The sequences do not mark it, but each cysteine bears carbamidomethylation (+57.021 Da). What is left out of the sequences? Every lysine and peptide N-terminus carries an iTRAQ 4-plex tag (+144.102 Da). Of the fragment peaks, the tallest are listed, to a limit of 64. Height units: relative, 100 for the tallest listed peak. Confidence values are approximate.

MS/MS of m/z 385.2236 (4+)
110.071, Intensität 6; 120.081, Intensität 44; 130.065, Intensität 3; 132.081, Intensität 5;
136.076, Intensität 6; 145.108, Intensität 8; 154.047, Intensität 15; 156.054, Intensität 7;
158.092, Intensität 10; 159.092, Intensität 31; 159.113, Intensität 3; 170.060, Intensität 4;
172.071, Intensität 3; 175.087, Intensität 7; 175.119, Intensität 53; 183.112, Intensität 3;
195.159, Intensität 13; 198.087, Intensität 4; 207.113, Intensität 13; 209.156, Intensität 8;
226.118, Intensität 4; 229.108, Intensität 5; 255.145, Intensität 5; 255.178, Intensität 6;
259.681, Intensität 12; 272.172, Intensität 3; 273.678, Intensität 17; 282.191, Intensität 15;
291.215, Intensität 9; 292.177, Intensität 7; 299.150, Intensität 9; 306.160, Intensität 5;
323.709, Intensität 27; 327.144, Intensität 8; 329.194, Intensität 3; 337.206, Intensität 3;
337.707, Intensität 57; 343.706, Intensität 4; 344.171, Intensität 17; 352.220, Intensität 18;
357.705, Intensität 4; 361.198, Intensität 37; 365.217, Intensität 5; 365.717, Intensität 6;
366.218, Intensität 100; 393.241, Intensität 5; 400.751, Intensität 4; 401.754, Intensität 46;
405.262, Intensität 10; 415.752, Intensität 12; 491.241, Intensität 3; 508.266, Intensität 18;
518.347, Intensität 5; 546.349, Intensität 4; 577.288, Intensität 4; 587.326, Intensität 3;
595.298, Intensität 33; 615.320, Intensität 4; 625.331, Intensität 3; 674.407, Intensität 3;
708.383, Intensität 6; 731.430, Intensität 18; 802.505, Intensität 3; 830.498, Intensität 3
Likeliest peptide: KEQGVLSFWR 99%
Formula: C66[13C]6H112N18[15N]2O17
Matched intensity: 61%
Backbone bonds with an ion: 9 of 9
Species: Mus musculus
Neutral mass: 1536.865 Da
Peptide ends: one end was not made by the enzyme
Matched peaks:
110.071, Intensität 6 ?; 120.081, Intensität 44 immonium F; 130.065, Intensität 3 ?; 132.081, Intensität 5 ?;
136.076, Intensität 6 ?; 145.108, Intensität 8 whole tag; 154.047, Intensität 15 ?; 156.054, Intensität 7 ?;
158.092, Intensität 10 y1-NH3; 159.092, Intensität 31 immonium W; 159.113, Intensität 3 ?; 170.060, Intensität 4 ?;
172.071, Intensität 3 ?; 175.087, Intensität 7 ?; 175.119, Intensität 53 y1; 183.112, Intensität 3 ?;
195.159, Intensität 13 ?; 198.087, Intensität 4 ?; 207.113, Intensität 13 ?; 209.156, Intensität 8 b1 2+;
226.118, Intensität 4 ?; 229.108, Intensität 5 ?; 255.145, Intensität 5 ?; 255.178, Intensität 6 ?;
259.681, Intensität 12 ?; 272.172, Intensität 3 ?; 273.678, Intensität 17 b2 2+; 282.191, Intensität 15 ?;
291.215, Intensität 9 ?; 292.177, Intensität 7 ?; 299.150, Intensität 9 ?; 306.160, Intensität 5 ?;
323.709, Intensität 27 ?; 327.144, Intensität 8 ?; 329.194, Intensität 3 b3-NH3 2+; 337.206, Intensität 3 ?;
337.707, Intensität 57 b3 2+; 343.706, Intensität 4 ?; 344.171, Intensität 17 y2-NH3; 352.220, Intensität 18 ?;
357.705, Intensität 4 b4-NH3 2+; 361.198, Intensität 37 y2; 365.217, Intensität 5 ?; 365.717, Intensität 6 ?;
366.218, Intensität 100 b4 2+; 393.241, Intensität 5 ?; 400.751, Intensität 4 ?; 401.754, Intensität 46 ?;
405.262, Intensität 10 ?; 415.752, Intensität 12 b5 2+; 491.241, Intensität 3 y3-NH3; 508.266, Intensität 18 y3;
518.347, Intensität 5 ?; 546.349, Intensität 4 b2; 577.288, Intensität 4 y4-H2O; 587.326, Intensität 3 ?;
595.298, Intensität 33 y4; 615.320, Intensität 4 ?; 625.331, Intensität 3 ?; 674.407, Intensität 3 b3;
708.383, Intensität 6 y5; 731.430, Intensität 18 b4; 802.505, Intensität 3 a5; 830.498, Intensität 3 b5

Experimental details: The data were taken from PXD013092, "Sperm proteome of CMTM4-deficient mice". Source species: Mus musculus. Sample conditions: material: sperm; itraq mix: Cmtm4 knockout and wild type. Peptides were produced with trypsin as the protease. Mass spectrometer: Q Exactive.